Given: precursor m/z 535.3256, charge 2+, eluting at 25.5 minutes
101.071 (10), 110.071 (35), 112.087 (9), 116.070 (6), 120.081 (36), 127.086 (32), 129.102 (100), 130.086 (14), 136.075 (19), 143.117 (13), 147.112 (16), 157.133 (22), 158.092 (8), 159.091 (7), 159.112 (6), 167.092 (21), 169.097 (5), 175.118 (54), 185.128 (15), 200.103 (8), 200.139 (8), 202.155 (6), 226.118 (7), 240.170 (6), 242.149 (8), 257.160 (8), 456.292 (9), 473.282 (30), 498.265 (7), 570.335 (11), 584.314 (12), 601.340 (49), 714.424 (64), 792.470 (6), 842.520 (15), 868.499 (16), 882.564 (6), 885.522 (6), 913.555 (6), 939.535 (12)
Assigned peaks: 175.118 (y_1 +R), 473.282 (y_4 +AQV), 601.340 (y_5 +Q), 714.424 (y_6 +L), 842.520 (y_7 +K), 913.555 (y_8 +A), 158.092 (y_1-NH3), 257.160 (y_2-NH3), 584.314 (y_5-NH3), 129.102 (a_1), 200.139 (a_2), 200.103 (internal QA), 242.149 (internal LQ), 101.071 (immonium Q), 112.087 (immonium R-NH3)
Call: [+43.0058]-LAKLQAQVR
Estimated confidence: 0.98
Also possible: -
Elemental formula: C46H84N16O13
Theoretical neutral mass: 1068.6404 Da
Mass error: -3.5 ppm
Bond coverage: 6 of 8
Observed mass: 1068.637 Da

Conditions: Organism: Homo sapiens. Sample details: clinical group: histologically normal; time: adult; material: CD4+ T cells; extract: SDS-PAGE gel protein fractionation; method: gel fractionation, LTQ Orbitrap Velos; fraction: 05. Enzyme used for proteolysis: trypsin. Fragmented using HCD.